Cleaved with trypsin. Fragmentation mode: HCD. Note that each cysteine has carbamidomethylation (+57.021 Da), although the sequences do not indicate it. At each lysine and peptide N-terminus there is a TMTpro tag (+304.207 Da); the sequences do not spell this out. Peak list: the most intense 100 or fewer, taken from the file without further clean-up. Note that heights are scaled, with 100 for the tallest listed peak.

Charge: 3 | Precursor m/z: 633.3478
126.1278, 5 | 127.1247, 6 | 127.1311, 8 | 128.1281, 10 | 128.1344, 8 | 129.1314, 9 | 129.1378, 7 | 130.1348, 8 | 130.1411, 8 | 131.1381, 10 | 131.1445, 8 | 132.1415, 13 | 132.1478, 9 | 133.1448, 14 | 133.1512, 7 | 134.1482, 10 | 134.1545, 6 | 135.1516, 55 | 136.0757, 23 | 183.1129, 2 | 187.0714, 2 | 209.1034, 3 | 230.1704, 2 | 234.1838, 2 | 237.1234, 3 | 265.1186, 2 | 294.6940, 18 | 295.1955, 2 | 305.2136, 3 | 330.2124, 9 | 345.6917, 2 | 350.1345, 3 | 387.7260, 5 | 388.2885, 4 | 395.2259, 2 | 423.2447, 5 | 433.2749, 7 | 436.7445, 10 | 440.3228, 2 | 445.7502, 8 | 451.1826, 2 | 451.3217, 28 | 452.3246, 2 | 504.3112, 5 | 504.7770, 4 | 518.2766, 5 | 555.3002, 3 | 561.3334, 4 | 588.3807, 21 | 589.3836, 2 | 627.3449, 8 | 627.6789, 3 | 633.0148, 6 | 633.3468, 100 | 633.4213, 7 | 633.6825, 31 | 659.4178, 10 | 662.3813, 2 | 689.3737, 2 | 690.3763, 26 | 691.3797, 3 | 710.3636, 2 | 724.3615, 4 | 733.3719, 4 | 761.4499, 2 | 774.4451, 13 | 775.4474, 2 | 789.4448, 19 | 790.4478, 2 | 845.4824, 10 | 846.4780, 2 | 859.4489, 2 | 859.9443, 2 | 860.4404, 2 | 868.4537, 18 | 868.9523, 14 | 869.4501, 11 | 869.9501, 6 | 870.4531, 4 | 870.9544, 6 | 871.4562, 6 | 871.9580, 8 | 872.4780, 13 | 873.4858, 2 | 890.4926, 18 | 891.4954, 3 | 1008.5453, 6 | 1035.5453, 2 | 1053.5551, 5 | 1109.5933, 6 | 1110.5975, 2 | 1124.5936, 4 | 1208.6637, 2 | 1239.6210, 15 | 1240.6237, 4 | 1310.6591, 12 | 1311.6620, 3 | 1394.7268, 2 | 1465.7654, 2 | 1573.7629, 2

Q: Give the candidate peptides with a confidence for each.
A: QAGEVTYADAHK
P(correct): 99%
Alternatives: n/a

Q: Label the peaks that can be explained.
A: [(451.3217, "y1"), (588.3807, "y2"), (294.6940, "y2++"), (659.4178, "y3"), (330.2124, "y3++"), (774.4451, "y4"), (387.7260, "y4++"), (845.4824, "y5"), (423.2447, "y5++"), (1008.5453, "y6"), (504.7770, "y6++"), (1109.5933, "y7"), (555.3002, "y7++"), (1208.6637, "y8"), (1394.7268, "y10"), (1465.7654, "y11"), (433.2749, "b1"), (504.3112, "b2"), (561.3334, "b3"), (690.3763, "b4"), (789.4448, "b5"), (890.4926, "b6"), (1053.5551, "b7"), (1124.5936, "b8"), (1239.6210, "b9"), (1310.6591, "b10"), (724.3615, "b11++"), (872.4780, "b6-H2O"), (1035.5453, "b7-H2O"), (662.3813, "a4"), (761.4499, "a5"), (627.3449, "p-H2O+++"), (633.3468, "p+++"), (187.0714, "internal GE"), (209.1034, "internal AH"), (237.1234, "internal TY-CO"), (265.1186, "internal TY"), (350.1345, "internal YAD"), (451.1826, "internal TYAD"), (136.0757, "immonium Y"), (305.2136, "tag ion"), (126.1278, "reporter ion"), (127.1247, "reporter ion"), (127.1311, "reporter ion"), (128.1281, "reporter ion"), (128.1344, "reporter ion"), (129.1314, "reporter ion"), (129.1378, "reporter ion"), (130.1348, "reporter ion"), (130.1411, "reporter ion"), (131.1381, "reporter ion"), (131.1445, "reporter ion"), (132.1415, "reporter ion"), (132.1478, "reporter ion"), (133.1448, "reporter ion"), (133.1512, "reporter ion"), (134.1482, "reporter ion"), (134.1545, "reporter ion"), (135.1516, "reporter ion"), (295.1955, "y2++ iso1"), (452.3246, "y1 iso1"), (589.3836, "y2 iso1"), (627.6789, "p-H2O+++ iso1"), (633.6825, "p+++ iso1"), (691.3797, "b4 iso1"), (775.4474, "y4 iso1"), (790.4478, "b5 iso1"), (873.4858, "b6-H2O iso1"), (891.4954, "b6 iso1"), (1110.5975, "y7 iso1"), (1240.6237, "b9 iso1"), (1311.6620, "b10 iso1")]